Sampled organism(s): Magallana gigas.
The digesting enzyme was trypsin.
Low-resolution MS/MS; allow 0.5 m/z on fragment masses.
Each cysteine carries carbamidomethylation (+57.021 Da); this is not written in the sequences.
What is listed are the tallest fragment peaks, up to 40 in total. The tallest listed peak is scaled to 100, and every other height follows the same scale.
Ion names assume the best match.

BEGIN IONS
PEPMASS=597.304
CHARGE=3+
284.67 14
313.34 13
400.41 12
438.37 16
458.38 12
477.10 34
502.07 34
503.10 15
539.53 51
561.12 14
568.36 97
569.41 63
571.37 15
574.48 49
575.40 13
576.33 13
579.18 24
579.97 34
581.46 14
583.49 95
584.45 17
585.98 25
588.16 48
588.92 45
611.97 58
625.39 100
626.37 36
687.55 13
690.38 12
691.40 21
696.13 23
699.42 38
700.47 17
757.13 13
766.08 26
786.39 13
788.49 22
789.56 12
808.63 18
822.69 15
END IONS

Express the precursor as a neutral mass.
1788.890 Da. Working: subtract the proton mass 1.00728 from the m/z, then multiply by 3.

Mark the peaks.
400.41 → y4
568.36 → y6
284.67 → y6²⁺
625.39 → y7
313.34 → y7²⁺
788.49 → y8
438.37 → y9²⁺
766.08 → y14²⁺
786.39 → b6
458.38 → b7²⁺
502.07 → b8²⁺
583.49 → b9²⁺
611.97 → b10²⁺
696.13 → b12²⁺
822.69 → b15²⁺
574.48 → b9-H2O²⁺
626.37 → y7 iso1
789.56 → y8 iso1

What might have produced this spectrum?
MQHLYLESYGPAPGVK
Estimated probability: 99%

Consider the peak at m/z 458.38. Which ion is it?
The m/z 458.38 peak is b7²⁺, meaning the first 7 residues (MQHLYLE), charge 2+.

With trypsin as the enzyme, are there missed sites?
Zero.

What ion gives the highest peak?
The signal at m/z 625.39 corresponds to y7, namely the last 7 residues (GPAPGVK), charge 1+.